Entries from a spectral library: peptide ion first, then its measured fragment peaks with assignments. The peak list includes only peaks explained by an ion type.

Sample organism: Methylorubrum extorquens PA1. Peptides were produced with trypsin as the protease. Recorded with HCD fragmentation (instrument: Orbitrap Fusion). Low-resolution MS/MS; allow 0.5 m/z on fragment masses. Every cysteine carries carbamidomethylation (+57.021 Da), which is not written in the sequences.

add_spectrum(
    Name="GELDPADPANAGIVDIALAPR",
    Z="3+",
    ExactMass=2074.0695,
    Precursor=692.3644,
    ms2=[(755.53,1.00,"y7"),(527.37,0.97,"y5"),(343.19,0.89,"y3"),(854.52,0.82,"y8"),(456.30,0.77,"y4"),(415.25,0.47,"b4"),(686.54,0.44,"precursor-H2O+++"),(528.26,0.40,"y5 isotope"),(1108.60,0.33,"b12"),(640.32,0.30,"y6"),(855.66,0.29,"y8 isotope"),(272.20,0.27,"y2"),(255.08,0.23,"y2-NH3"),(187.10,0.22,"b2")]
)
Confidence: high, 99%

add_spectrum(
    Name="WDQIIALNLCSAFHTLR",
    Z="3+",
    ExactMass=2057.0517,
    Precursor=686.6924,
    ms2=[(656.30,1.00,"b5"),(701.94,0.86,"y12++"),(159.10,0.81,"immonium W"),(526.13,0.72,"y4 or b4-NH3"),(614.47,0.66,"b10++"),(413.05,0.66,"b3-NH3"),(831.57,0.64,"y7"),(610.22,0.62,"y10++"),(543.37,0.50,"b4"),(991.66,0.46,"y8"),(666.65,0.44,"y11++"),(605.52,0.40,"b10-H2O++")]
)
Confidence: high, 99%

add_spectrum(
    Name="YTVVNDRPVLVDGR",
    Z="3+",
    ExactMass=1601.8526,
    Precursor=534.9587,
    ms2=[(670.10,1.00,"y12++"),(720.53,0.44,"y13++"),(620.31,0.42,"y11++"),(232.12,0.37,"y2"),(136.12,0.35,"immonium Y"),(237.12,0.20,"a2"),(456.19,0.14,"y8++"),(247.17,0.13,"b2-H2O"),(265.00,0.12,"b2"),(1008.62,0.09,"y9-H2O"),(346.11,0.08,"b3-H2O"),(529.17,0.05,"precursor-H2O+++"),(559.39,0.04,"y5"),(1009.71,0.04,"y9-H2O isotope"),(755.48,0.04,"y7"),(175.10,0.03,"y1"),(711.49,0.02,"y13-H2O++"),(446.32,0.02,"y4")]
)
Confidence: high, 99%

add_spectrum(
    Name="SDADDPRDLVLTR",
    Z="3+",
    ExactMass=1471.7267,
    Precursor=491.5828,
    ms2=[(485.41,1.00,"y8++"),(635.97,0.15,"y11++"),(175.12,0.10,"y1 or a2"),(203.03,0.08,"b2"),(693.39,0.04,"y12++"),(488.24,0.03,"y4"),(600.44,0.02,"y10++")]
)
Confidence: high, 99%